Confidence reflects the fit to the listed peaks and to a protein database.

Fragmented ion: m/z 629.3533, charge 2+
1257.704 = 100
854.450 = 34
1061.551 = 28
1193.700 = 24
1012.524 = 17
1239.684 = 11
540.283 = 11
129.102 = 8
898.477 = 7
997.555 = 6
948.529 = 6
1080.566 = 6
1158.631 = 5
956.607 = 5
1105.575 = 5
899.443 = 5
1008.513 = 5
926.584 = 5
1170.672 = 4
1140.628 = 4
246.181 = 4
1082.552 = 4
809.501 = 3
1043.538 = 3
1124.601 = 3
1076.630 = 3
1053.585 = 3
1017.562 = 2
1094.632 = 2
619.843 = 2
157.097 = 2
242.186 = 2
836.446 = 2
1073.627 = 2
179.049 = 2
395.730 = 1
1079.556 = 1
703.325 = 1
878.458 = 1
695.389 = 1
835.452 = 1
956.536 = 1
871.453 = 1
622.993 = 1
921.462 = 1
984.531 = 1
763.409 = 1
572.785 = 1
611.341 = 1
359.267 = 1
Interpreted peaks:
157.097,a2
246.181,y2
359.267,y3
703.325,b6
871.453,a8
899.443,b8
926.584,y8
948.529,b9-CH4SO
984.531,a9
1012.524,b9
1073.627,y9
1076.630,b10-CH4SO
1140.628,b10
1170.672,y10
1257.704,precursor
Hits: {"SPM[Oxidation]SQRPVLKV": 0.90}
PTMs: oxidation on M3; Chemical formula: C54H96N16O16S; Monoisotopic mass: 1256.6911 Da; Precursor error: +0.8 ppm; Intensity explained: 44%; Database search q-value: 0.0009; Protein's organism: Homo sapiens; Neutral mass: 1256.692 Da; Residues whose order the peaks leave open: S4-R6, P7-V8

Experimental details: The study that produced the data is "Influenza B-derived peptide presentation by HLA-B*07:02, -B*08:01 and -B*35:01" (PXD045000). Taxon: Homo sapiens. Recorded for this sample: strain: C1R.B*07:02; material: B-lymphoblastoid cells; genotype: transfected with HLA-B*07:02; treatment: uninfected; extract: HLA class I peptides immunopurified with W6/32 antibody; fraction: pool 6. Enzyme: none (no digestion step). Data acquired on Q Exactive.